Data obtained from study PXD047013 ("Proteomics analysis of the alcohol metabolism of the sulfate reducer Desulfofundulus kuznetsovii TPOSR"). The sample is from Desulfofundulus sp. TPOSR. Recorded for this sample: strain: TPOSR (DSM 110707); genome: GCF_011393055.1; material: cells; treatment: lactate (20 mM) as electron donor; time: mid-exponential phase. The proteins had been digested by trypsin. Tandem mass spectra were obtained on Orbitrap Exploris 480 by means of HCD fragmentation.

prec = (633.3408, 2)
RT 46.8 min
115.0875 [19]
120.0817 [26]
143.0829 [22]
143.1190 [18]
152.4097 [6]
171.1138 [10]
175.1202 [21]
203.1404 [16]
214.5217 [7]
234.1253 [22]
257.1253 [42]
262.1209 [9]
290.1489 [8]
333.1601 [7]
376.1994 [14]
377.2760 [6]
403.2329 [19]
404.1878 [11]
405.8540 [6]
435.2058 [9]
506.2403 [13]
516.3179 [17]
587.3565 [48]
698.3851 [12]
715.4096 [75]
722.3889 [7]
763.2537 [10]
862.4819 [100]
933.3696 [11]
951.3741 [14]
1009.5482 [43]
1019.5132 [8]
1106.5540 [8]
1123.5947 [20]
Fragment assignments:
y1 +R	175.1202
y2 +D	290.1489
y3 +L	403.2329
y4 +L	516.3179
y5 +A	587.3565
y6 +Q	715.4096
y7 +F	862.4819
y8 +F	1009.5482
y9 +N	1123.5947
b2 +AA	143.0829
b3 +N	257.1253
b4 +F	404.1878
y6-NH3	698.3851
y9-NH3	1106.5540
a2	115.0875
a4	376.1994
int. NF-CO	234.1253
int. NF	262.1209
int. ANF	333.1601
imm. F	120.0817
Sequence: AANFFQALLDR [firm]
Error: +8.4 ppm
Intensity explained: 79%
Bonds covered: 9 of 10
Protein match: Formate dehydrogenase subunit beta (SAMN02745219_00997, A0A1M6DTW8)
Precursor neutral mass: 1264.667 Da
Peptide ends: one end was not made by the enzyme